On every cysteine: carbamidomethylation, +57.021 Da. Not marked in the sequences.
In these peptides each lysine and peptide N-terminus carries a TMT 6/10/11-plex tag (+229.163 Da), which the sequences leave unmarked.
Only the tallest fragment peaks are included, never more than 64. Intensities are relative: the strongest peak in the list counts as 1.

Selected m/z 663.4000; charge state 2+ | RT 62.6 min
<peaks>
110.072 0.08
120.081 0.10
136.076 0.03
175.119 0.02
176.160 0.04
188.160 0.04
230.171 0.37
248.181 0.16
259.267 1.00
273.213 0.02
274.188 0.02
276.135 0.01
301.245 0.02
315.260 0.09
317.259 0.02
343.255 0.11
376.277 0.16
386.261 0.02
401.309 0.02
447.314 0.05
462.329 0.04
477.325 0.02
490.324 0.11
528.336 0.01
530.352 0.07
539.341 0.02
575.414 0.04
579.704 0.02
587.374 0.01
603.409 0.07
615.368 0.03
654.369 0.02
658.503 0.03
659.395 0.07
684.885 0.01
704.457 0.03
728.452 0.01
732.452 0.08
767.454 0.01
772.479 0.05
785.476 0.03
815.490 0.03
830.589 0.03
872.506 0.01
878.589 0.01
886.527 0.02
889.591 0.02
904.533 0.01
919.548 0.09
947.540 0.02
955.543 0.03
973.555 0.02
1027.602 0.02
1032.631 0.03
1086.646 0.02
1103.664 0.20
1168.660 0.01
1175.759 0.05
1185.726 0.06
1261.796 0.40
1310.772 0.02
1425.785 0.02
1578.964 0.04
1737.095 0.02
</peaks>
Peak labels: 120.081 = immonium F, 230.171 = intact tag, 315.260 = a1, 343.255 = b1, 376.277 = y1, 447.314 = y2, 462.329 = a2, 490.324 = b2, 530.352 = y3-64, 575.414 = a3, 603.409 = b3, 659.395 = y4-64, 704.457 = a4, 732.452 = b4, 772.479 = y5-64, 815.490 = b5-64, 886.527 = b6-64, 919.548 = y6-64
Assignment: LFIEM(ox)AK (0.99)
Calculated monoisotopic mass: 1324.7830 Da | Precursor mass error: +1.8 ppm | Share of listed intensity explained: 36% | Bonds covered: 6 of 6 | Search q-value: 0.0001 | From protein: Uncharacterized HTH-type transcriptional regulator YvbU (yvbU, O32255) | Organism: Bacillus subtilis | Observed mass: 1324.785 Da | Order not fixed by the main ion series: none

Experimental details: Sample from Bacillus subtilis PY79. Experimental condition: strain: PY79; material: mature spores; extract: high pH reversed-phase peptide fraction; fraction: 6. The proteins were cleaved with trypsin. Mass spectrometer used: Orbitrap Fusion.